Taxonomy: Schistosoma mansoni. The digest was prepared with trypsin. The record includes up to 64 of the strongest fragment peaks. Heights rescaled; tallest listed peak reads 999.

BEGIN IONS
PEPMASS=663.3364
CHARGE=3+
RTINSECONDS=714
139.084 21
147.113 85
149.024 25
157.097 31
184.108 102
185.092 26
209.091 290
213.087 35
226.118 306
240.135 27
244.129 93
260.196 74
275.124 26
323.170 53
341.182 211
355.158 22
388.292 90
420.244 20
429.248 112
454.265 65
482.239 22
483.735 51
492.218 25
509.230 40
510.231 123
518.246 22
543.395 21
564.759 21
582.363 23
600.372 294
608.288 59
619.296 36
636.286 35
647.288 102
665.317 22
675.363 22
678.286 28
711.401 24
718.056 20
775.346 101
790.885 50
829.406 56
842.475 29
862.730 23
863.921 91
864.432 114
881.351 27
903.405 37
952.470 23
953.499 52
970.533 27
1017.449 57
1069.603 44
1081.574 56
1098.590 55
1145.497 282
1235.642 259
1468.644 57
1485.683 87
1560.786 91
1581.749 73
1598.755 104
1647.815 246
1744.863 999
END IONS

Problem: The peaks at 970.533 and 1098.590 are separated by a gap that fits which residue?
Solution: Between the peaks lies a gap of 128.057, matching glutamine (Q), for which the residue mass is 128.059.

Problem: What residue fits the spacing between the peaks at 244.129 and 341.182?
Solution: The residue matching the gap of 97.053 is proline (P), residue mass 97.053.

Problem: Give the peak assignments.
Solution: 147.113 y1+, 157.097 int(PS-CO), 185.092 int(PS), 213.087 int(PD), 226.118 b2-H2O+, 244.129 b2+, 260.196 y2+, 275.124 int(HH), 323.170 b3-H2O+, 341.182 b3+, 388.292 y3+, 454.265 int(PDKL), 510.231 int(PSSTH), 564.759 b10-H2O++, 582.363 y5-H2O+, 600.372 y5+, 647.288 int(PSSTHH), 711.401 y6-NH3+, 842.475 y7+, 864.432 y15-NH3++, 953.499 y8-NH3+, 970.533 y8+, 1081.574 y9-NH3+, 1098.590 y9+, 1235.642 y10+, 1468.644 b13-NH3+, 1485.683 b13+, 1560.786 y13+, 1647.815 y14+, 1744.863 y15+

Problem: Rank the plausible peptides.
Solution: DKPSSTHHQQNQPDKLK
Estimated probability: 0.99

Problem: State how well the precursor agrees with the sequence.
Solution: Expected m/z 663.3363; deviation +0.1 ppm.

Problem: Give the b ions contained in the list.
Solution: b2, b3 and b13.

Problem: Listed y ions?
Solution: y1, y2, y3, y5, y7, y8, y9, y10, y13, y14 and y15.